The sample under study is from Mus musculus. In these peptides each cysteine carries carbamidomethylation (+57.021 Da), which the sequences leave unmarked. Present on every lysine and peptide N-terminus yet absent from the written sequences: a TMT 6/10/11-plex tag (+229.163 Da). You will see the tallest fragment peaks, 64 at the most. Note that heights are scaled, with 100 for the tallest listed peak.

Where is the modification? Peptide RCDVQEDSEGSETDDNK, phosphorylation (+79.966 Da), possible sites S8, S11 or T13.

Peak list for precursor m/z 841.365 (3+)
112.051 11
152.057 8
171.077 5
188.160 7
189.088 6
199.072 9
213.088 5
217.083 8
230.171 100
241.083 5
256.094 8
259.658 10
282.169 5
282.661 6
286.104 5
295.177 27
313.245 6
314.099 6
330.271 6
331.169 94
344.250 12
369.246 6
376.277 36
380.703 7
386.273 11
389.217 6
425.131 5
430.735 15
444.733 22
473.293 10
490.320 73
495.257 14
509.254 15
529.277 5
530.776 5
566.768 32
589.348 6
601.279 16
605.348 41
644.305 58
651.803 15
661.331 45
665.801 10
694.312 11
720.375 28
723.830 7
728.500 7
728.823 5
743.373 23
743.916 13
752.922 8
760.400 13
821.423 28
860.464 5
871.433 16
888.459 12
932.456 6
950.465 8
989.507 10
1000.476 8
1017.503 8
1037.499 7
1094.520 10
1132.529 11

The modification is placed on S8, which gives RCDVQEDS(ph)EGSETDDNK. For y7 at 1037.499 and y8 at 1094.520, S8 gives a match and placement on S11 gives none. With the modification on S8 there is a fit to y5 at 821.423, y6 at 950.465 and y8 at 1094.520; with it on T13 there is not.

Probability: 0.99
Annotated peaks: 376.277 y1, 490.320 y2, 605.348 y3, 720.375 y4, 821.423 y5, 950.465 y6, 1037.499 y7, 1094.520 y8, 386.273 b1, 661.331 b3, 331.169 b3++, 760.400 b4, 380.703 b4++, 888.459 b5, 444.733 b5++, 1017.503 b6, 509.254 b6++, 1132.529 b7, 566.768 b7++, 473.293 y2-NH3, 932.456 y6-H2O, 529.277 b2-NH3, 644.305 b3-NH3, 743.373 b4-NH3, 871.433 b5-NH3, 1000.476 b6-NH3, 601.279 b8-H3PO4++, 665.801 b9-H3PO4++, 694.312 b10-H3PO4++, 860.464 a5, 989.507 a6, 189.088 internal-SE-CO, 199.072 internal-SE-H2O, 217.083 internal-SE, 230.171 whole tag